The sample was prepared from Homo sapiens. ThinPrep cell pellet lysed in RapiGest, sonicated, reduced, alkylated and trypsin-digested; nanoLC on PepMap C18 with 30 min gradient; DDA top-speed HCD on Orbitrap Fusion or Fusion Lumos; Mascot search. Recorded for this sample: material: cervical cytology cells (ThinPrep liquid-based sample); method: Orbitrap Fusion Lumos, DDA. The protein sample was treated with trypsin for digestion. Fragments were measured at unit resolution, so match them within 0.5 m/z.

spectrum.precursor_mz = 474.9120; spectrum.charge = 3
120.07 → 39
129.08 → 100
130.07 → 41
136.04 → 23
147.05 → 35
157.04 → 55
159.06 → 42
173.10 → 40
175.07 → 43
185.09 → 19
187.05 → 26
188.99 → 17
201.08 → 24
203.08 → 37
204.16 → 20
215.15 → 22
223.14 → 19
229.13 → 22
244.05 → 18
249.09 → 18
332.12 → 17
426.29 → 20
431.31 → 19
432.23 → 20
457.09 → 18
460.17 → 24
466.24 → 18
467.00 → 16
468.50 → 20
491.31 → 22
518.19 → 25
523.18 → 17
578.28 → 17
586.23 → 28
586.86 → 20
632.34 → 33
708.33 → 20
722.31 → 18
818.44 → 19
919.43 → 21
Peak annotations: {"y1": 147.05, "y3": 332.12, "y4": 431.31, "y5": 518.19, "y6": 632.34, "y7": 818.44, "y8": 919.43, "y8^2": 460.17, "b2": 203.08, "y1-18": 129.08, "y2-17": 187.05, "b2-18": 185.09, "a2": 175.07, "imm(W)": 159.06}
Best candidate: SDTSLTWNSVKGK
Est. probability: 99%
Mass error: -0.6 ppm
Share of listed intensity explained: 43%
Cleavages seen: 8 of 12
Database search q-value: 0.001
Protein: Lactotransferrin (LTF, P02788)
Position in protein: 463-475
Species: Homo sapiens
Neutral mass: 1421.714 Da
Residues the ladder does not order: S1-D2, T3-L5, K11-G12